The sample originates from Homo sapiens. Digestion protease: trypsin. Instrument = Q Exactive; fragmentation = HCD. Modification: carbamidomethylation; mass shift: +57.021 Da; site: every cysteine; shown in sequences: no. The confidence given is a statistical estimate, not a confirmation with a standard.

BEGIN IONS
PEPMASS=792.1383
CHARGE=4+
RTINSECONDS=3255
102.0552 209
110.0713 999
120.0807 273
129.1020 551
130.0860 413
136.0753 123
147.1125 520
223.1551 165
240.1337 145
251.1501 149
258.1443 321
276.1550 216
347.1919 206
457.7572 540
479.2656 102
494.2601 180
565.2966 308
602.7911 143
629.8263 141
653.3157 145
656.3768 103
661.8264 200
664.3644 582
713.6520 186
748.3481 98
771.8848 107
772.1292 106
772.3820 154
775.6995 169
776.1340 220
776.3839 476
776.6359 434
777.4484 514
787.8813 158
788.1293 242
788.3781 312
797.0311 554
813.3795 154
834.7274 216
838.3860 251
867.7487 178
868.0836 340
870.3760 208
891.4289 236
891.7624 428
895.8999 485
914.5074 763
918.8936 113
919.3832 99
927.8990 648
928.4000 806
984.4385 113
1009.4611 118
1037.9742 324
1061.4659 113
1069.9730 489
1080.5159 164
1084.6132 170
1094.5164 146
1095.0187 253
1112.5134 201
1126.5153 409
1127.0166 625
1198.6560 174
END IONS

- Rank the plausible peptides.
  RLRPEEM[Oxidation]FETW[Trp->Kynurenin]EDDLNGIHIVAFAEK
Certainty: strong, 90%

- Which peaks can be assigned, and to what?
  147.1125 y1; 276.1550 y2; 347.1919 y3; 494.2601 y4; 565.2966 y5; 664.3644 y6; 777.4484 y7; 914.5074 y8; 457.7572 y8++; 1084.6132 y10; 1198.6560 y11; 656.3768 y12++; 602.7911 b9++; 653.3157 b10++; 748.3481 b11++; 927.8990 b14++; 984.4385 b15++; 1069.9730 b17++; 713.6520 b17+++; 1126.5153 b18++; 797.0311 b19+++; 834.7274 b20+++; 867.7487 b21+++; 891.4289 b22+++; 129.1020 y1-H2O; 130.0860 y1-NH3; 258.1443 y2-H2O; 918.8936 b14-H2O++; 919.3832 b14-NH3++; 1061.4659 b17-NH3++; 776.1340 parent-CH4SO++++; 787.8813 parent-NH3++++; 223.1551 int. IH-CO; 251.1501 int. IH; 102.0552 imm(E); 110.0713 imm(H); 120.0807 imm(F); 776.3839 parent-CH4SO++++ 13C; 776.6359 parent-CH4SO++++ 13C2; 788.1293 parent-NH3++++ 13C; 788.3781 parent-NH3++++ 13C2; 868.0836 b21+++ 13C; 891.7624 b22+++ 13C; 928.4000 b14++ 13C; 1127.0166 b18++ 13C

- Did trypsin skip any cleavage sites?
  The chain stayed uncut after R1, which makes 1.

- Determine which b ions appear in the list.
  b9, b10, b11, b14, b15, b17, b18, b19, b20, b21 and b22.

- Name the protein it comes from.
  Calsequestrin-2 (CASQ2, O14958), residues 251 to 276.

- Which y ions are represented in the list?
  y1, y2, y3, y4, y5, y6, y7, y8, y10, y11 and y12.